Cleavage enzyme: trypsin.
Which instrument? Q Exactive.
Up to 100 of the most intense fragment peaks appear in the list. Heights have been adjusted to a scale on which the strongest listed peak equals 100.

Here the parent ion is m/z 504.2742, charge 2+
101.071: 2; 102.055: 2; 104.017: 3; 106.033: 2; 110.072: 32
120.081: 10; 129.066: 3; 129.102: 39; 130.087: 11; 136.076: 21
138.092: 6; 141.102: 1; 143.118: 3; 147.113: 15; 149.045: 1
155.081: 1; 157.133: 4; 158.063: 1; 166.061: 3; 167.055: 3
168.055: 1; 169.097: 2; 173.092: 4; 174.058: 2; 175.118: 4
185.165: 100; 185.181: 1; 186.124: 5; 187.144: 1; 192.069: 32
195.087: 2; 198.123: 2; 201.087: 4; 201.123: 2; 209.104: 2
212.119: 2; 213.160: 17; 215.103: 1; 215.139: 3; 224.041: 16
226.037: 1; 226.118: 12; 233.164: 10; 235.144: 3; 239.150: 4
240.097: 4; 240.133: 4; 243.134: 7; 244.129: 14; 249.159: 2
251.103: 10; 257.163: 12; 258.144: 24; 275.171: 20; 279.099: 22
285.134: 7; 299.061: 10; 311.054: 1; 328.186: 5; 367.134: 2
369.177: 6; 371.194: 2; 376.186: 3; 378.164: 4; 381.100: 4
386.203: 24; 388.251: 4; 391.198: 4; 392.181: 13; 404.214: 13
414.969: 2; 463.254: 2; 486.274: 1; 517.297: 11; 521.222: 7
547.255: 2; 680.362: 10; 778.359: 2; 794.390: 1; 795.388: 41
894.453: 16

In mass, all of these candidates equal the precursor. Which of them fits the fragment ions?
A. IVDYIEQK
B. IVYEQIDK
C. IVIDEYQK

The answer is A. b and y ions matched: 9 for A, 4 for B and 5 for C.

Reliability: 0.99
Peak labels:
- a(2), 185.165
- y(6), 795.388
- y(1)-H2O, 129.102
- y(2)-NH3, 258.144
- y(3)-H2O, 386.203
- internal-DY, 279.099
- imm. Y, 136.076
- y(2), 275.171
- b(2), 213.160
- y(7), 894.453
- y(1), 147.113
- internal-DYI, 392.181
- y(3), 404.214
- y(2)-H2O, 257.163
- y(1)-NH3, 130.087
- y(4), 517.297
- internal-DY-CO, 251.103
- y(5), 680.362
- internal-IE, 243.134
- internal-DYIE, 521.222
- b(3), 328.186
- internal-VDY, 378.164
- internal-IE-CO, 215.139
- internal-IEQ, 371.194
- imm. E, 102.055
- y(6)-NH3, 778.359
- imm. Q, 101.071
- internal-VD, 215.103